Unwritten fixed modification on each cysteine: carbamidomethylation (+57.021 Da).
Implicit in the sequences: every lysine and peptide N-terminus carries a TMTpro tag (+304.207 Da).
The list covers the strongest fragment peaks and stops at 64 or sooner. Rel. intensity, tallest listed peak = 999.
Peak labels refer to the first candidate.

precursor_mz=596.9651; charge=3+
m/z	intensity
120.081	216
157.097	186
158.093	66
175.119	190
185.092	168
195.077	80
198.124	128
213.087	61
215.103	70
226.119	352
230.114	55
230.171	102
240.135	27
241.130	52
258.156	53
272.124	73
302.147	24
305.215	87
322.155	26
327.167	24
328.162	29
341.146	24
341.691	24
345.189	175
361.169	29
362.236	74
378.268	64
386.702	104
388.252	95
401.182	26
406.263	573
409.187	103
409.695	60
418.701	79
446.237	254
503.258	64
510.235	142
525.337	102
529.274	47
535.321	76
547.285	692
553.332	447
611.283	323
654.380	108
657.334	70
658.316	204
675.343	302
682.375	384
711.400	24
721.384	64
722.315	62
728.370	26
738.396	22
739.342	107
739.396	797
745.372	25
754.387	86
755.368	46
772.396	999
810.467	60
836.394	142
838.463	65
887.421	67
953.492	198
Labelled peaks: 175.119 [y1], 322.155 [y2], 409.187 [y3], 510.235 [y4], 611.283 [y5], 739.342 [y6], 836.394 [y7], 418.701 [y7++], 406.263 [b1], 553.332 [b2], 682.375 [b3], 739.396 [b4], 838.463 [b5], 953.492 [b6], 158.093 [y1-NH3], 258.156 [y2-CH4SO], 345.189 [y3-CH4SO], 446.237 [y4-CH4SO], 547.285 [y5-CH4SO], 675.343 [y6-CH4SO], 722.315 [y6-NH3], 361.169 [y6-H2O++], 772.396 [y7-CH4SO], 386.702 [y7-CH4SO++], 409.695 [y7-H2O++], 887.421 [y8-CH4SO], 535.321 [b2-H2O], 721.384 [b4-H2O], 378.268 [a1], 525.337 [a2], 654.380 [a3], 711.400 [a4], 810.467 [a5], 157.097 [internal GV], 185.092 [internal DP-CO], 198.124 [internal PQ-CO], 213.087 [internal DP], 215.103 [internal VD], 226.119 [internal PQ], 230.114 [internal QT], 272.124 [internal GVD], 327.167 [internal PQT], 341.146 [internal DPQ], 120.081 [imm F], 305.215 [tag ion]
Candidate peptides:
  TFEGVDPQTTSM[+15.9949]R - 0.99
Mods: oxidation on M12 | Elemental formula: C69[13C]7H122N18[15N]2O27S | Calculated monoisotopic mass: 1787.8685 Da | Matched intensity: 88% | Bonds covered: 12 of 12 | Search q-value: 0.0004 | From protein: Rab GDP dissociation inhibitor alpha (Gdi1, P50398)

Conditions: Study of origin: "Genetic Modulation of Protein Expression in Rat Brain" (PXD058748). The sample comes from Rattus norvegicus. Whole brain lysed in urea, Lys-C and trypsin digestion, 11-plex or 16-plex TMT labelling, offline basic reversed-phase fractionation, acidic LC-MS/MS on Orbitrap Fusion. The sample: material: whole brain. Peptides were generated by digestion with trypsin. Spectra from Orbitrap Fusion, fragmentation method HCD.